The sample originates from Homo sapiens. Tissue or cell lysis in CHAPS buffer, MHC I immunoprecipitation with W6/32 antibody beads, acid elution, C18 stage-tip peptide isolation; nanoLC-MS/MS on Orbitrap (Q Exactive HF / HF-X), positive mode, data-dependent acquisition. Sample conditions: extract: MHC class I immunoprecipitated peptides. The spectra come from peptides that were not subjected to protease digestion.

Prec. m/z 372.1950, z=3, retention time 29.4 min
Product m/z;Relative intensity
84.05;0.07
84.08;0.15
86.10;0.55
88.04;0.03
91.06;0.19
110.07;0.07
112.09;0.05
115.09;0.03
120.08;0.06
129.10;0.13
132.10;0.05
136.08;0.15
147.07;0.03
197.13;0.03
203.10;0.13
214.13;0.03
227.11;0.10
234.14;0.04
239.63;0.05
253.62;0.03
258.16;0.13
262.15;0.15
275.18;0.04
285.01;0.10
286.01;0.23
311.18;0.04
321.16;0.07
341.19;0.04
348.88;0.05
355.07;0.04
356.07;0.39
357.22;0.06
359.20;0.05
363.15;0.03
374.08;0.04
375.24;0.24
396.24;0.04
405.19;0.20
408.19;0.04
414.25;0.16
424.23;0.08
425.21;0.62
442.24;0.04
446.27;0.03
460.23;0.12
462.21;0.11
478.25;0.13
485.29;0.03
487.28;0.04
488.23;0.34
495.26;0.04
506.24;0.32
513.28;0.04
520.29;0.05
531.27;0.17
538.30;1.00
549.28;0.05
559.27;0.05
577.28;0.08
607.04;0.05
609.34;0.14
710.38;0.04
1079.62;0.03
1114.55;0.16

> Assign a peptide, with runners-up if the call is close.
RTM(+15.99)TAISRY, 99%

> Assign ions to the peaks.
425.21: y3, 538.30: y4, 609.34: y5, 710.38: y6, 258.16: b2, 405.19: b3, 203.10: b3 2+, 506.24: b4, 253.62: b4 2+, 577.28: b5, 321.16: y2-NH3, 408.19: y3-NH3, 520.29: y4-H2O, 341.19: b3-CH4SO, 442.24: b4-CH4SO, 488.23: b4-H2O, 513.28: b5-CH4SO, 559.27: b5-H2O, 478.25: a4, 549.28: a5, 357.22: internal ISR, 86.10: immonium L/I, 112.09: immonium R-NH3, 136.08: immonium Y

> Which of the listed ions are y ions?
y3, y4, y5 and y6.